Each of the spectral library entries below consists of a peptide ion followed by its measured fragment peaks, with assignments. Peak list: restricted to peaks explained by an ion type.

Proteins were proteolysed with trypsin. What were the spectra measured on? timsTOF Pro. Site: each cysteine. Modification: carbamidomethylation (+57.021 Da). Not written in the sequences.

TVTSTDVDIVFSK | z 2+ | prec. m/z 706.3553
284.16 = 8% = b3-H2O | 302.17 = 17% = b3 | 371.19 = 9% = b4-H2O | 381.21 = 37% = y3 | 389.20 = 8% = b4 |
405.16 = 18% = internal-TSTD | 480.28 = 41% = y4 | 503.26 = 10% = y9-H2O++ | 593.36 = 29% = y5 | 605.27 = 9% = b6 |
606.30 = 8% = y11++ | 646.84 = 9% = y12-H2O++ | 686.33 = 9% = b7-H2O | 697.36 = 30% = prec-H2O++ | 697.85 = 38% = prec-NH3++ |
704.34 = 9% = b7 | 708.38 = 51% = y6 | 801.35 = 8% = b8-H2O | 807.45 = 34% = y7 | 819.36 = 12% = b8 |
922.48 = 64% = y8 | 1023.53 = 56% = y9 | 1110.55 = 60% = y10 | 1193.60 = 10% = y11-H2O | 1211.60 = 100% = y11
P(correct): 0.90